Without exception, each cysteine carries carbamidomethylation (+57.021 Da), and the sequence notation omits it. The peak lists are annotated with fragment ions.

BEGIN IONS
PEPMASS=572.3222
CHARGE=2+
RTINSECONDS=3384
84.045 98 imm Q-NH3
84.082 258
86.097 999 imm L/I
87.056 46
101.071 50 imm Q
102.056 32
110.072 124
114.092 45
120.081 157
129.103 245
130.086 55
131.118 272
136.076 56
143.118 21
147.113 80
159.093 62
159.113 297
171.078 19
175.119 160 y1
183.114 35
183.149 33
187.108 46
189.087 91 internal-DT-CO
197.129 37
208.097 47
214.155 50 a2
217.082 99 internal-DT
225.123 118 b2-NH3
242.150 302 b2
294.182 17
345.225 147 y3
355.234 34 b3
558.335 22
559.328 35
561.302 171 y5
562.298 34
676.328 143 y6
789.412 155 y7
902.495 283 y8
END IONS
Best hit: LQLLDTDVAR (confidence 0.99)
Theoretical neutral mass: 1142.6295 Da
Bonds covered: 6 of 9
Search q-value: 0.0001
Order not fixed by the main ion series: L1-Q2, T6-D7, V8-A9

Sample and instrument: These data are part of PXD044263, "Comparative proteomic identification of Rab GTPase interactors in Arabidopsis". The sample was obtained from Arabidopsis thaliana. Recorded for this sample: strain: Col-0; material: roots; treatment: naphthyl acetic acid; dose: 5 µM; time: 3 days after treatment (17 days growth); medium: 0.3x Murashige and Skoog, 1% sucrose, liquid; extract: anti-GFP co-immunoprecipitation of crosslinked microsomes. Peptides were produced with trypsin as the protease. Measured on Q Exactive.